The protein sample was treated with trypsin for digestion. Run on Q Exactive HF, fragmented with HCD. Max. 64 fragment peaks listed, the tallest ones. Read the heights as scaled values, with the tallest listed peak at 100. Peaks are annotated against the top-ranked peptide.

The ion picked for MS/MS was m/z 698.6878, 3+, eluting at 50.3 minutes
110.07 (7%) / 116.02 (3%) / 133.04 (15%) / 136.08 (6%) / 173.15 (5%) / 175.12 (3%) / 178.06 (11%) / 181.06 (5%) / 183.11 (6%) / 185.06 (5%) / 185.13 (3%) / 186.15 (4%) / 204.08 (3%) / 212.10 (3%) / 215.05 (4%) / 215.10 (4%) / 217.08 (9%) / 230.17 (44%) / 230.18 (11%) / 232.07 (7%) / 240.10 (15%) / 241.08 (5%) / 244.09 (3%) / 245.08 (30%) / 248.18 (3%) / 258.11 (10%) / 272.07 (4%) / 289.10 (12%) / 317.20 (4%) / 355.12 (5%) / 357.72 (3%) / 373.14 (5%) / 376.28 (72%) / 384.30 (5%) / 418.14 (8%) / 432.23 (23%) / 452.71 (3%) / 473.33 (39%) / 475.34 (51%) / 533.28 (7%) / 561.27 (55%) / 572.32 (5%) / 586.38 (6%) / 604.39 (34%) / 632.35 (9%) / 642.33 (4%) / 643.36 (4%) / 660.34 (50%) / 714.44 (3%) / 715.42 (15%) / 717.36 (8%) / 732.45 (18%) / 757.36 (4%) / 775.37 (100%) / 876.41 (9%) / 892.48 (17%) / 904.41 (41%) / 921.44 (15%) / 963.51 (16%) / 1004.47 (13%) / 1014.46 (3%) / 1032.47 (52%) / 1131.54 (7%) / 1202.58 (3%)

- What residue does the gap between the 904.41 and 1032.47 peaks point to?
  Taking the difference yields 128.06, in agreement with glutamine (Q), residue mass 128.06.

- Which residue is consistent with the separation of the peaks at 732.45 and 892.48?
  The spacing comes out at 160.03. That corresponds to cysteine (C) with carbamidomethylation, residue mass 160.03.

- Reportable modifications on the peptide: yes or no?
  Yes, list a TMT 6/10/11-plex tag on the N-terminus, carbamidomethylation on C10 and a TMT 6/10/11-plex tag on K14.

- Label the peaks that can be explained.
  {"376.28": "y1", "475.34": "y2", "604.39": "y3", "732.45": "y4", "892.48": "y5", "963.51": "y6", "317.20": "b1", "432.23": "b2", "561.27": "b3", "660.34": "b4", "775.37": "b5", "904.41": "b6", "1032.47": "b7", "1131.54": "b8", "1202.58": "b9", "586.38": "y3-H2O", "714.44": "y4-H2O", "715.42": "y4-NH3", "357.72": "y4-H2O++", "642.33": "b4-H2O", "757.36": "b5-H2O", "1014.46": "b7-H2O", "533.28": "a3", "632.35": "a4", "876.41": "a6", "1004.47": "a7", "204.08": "int AC(cam)-CO", "215.10": "int VD", "217.08": "int DE-CO", "232.07": "int AC(cam)", "240.10": "int EQ-H2O", "245.08": "int DE", "258.11": "int EQ", "289.10": "int C(cam)Q", "355.12": "int DEQ-H2O", "373.14": "int DEQ", "418.14": "int C(cam)QE", "133.04": "imm(C(cam))", "230.17": "whole tag"}

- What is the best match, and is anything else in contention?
  (tmt)-SDEVDEQVAC(cam)QEVK(tmt) (confidence 0.99)

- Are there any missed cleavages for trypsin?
  No missed sites.